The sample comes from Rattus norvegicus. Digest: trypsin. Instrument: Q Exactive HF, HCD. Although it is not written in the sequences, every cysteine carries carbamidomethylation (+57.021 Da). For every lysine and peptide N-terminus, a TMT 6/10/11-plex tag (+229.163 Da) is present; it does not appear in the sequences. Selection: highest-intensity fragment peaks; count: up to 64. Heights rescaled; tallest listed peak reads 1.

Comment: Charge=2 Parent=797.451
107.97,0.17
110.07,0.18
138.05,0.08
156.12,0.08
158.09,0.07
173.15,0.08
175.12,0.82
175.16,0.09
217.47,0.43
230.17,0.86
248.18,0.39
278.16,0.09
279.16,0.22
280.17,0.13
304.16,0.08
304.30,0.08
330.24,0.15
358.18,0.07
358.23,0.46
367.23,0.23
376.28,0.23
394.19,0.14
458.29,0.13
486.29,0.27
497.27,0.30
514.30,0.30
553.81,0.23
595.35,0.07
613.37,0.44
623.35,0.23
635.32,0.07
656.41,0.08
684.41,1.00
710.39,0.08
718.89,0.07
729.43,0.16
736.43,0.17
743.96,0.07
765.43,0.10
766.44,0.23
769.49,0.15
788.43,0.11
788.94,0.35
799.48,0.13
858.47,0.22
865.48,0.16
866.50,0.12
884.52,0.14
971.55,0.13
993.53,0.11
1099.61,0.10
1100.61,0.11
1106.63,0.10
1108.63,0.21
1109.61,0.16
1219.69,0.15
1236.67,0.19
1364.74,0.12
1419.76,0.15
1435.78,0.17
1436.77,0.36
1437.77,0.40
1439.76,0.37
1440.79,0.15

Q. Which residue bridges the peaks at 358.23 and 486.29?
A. That is a gap of 128.06, so it matches glutamine (Q) (residue mass 128.06).

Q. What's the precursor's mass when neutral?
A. 1592.887 Da, found by subtracting 1.00728 from the m/z and multiplying the difference by 2.

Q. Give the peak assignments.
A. y1 +R = 175.12, y2 +E = 304.16, y6 = 729.43, y7 +E = 858.47, y8 +I = 971.55, y9 +H = 1108.63, y10 +Q = 1236.67, b1 +Q = 358.23, b2 +Q = 486.29, b3 +H = 623.35, b4 +I = 736.43, b5 +E = 865.48, b6 +Q = 993.53, b6^2 = 497.27, b7 +L = 1106.63, b7^2 = 553.81, b8 +L = 1219.69, b10^2 +AE = 710.39, y1-17 = 158.09, y3-17 = 358.18, a1 = 330.24, a2 = 458.29, a3 = 595.35, prec-18^2 = 788.43, prec-17^2 = 788.94, immonium H = 110.07, whole tag = 230.17

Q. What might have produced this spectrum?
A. QQHIEQLLAER
Estimated probability: 99%